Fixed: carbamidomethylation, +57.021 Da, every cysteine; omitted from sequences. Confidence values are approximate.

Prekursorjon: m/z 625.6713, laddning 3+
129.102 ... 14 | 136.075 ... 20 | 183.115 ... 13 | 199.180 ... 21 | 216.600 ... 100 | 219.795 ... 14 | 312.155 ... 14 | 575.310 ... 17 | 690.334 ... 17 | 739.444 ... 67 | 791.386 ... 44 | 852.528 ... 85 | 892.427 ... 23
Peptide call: IINRLELMTTDSNNLK 90%
Mods: none
Molecular formula: C79H139N23O27S
Theoretical neutral mass: 1873.9931 Da
Explained intensity: 64%
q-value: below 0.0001
Source protein: DUF1797 family protein (SMU_564, Q8DVC8)
Location: 8-23
Identified fragments: 129.10 y1-H2O; 199.18 a2; 575.31 y5; 690.33 y6; 739.44 b6; 791.39 y7; 852.53 b7; 892.43 y8

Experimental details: Taxon: Streptococcus mutans serotype C. Recorded for this sample: material: cytoplasmic membrane; medium: Terleckyj defined medium; genotype: sfp deletion. Cleavage enzyme: trypsin. Instrument used: Q Exactive HF.